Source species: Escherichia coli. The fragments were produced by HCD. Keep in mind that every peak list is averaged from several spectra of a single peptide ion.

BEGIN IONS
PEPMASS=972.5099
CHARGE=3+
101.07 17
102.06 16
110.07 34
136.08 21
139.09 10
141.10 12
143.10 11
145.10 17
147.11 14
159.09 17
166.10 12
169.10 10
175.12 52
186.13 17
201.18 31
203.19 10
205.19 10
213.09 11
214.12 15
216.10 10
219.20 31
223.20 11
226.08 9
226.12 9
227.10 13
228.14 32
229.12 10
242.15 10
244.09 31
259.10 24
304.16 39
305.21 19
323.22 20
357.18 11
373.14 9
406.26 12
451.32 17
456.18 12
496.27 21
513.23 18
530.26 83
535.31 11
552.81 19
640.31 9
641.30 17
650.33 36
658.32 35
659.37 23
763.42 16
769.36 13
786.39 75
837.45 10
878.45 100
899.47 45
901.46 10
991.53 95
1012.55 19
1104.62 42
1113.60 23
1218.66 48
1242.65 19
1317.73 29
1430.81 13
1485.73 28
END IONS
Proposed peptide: (itraq8)-TEDIDLINVINEETLLQQPEER (prob. 0.99)
Modifications: an iTRAQ 8-plex tag on the N-terminus
Monoisotopic mass: 2914.5078 Da
Bond coverage: 19 of 21
Protein's organism: Escherichia coli
Order not shown by the fragments: N11-E12, P19-E20
Assignments: Imm-Q at 101.07, Imm-E at 102.06, y1 at 175.12, internal-NV-28 at 186.13, internal-NV at 214.12, internal-NE-28 at 216.10, internal-NE-18 at 226.08, internal-QP at 226.12, internal-PE at 227.10, internal-IN at 228.14, internal-DI at 229.12, internal-LQ at 242.15, internal-NE at 244.09, internal-EE at 259.10, y2 at 304.16, cleaved tag at 305.21, internal-INE at 357.18, internal-NEE at 373.14, b1 at 406.26, y4-17 at 513.23, y4 at 530.26, b2 at 535.31, y5-18 at 640.31, y5-17 at 641.30, b3 at 650.33, y5 at 658.32, b4 at 763.42, y6-17 at 769.36, y6 at 786.39, b5 at 878.45, y7 at 899.47, b6 at 991.53, y8 at 1012.55, b7 at 1104.62, y9 at 1113.60, b8 at 1218.66, y10 at 1242.65, b9 at 1317.73, b10 at 1430.81, y12 at 1485.73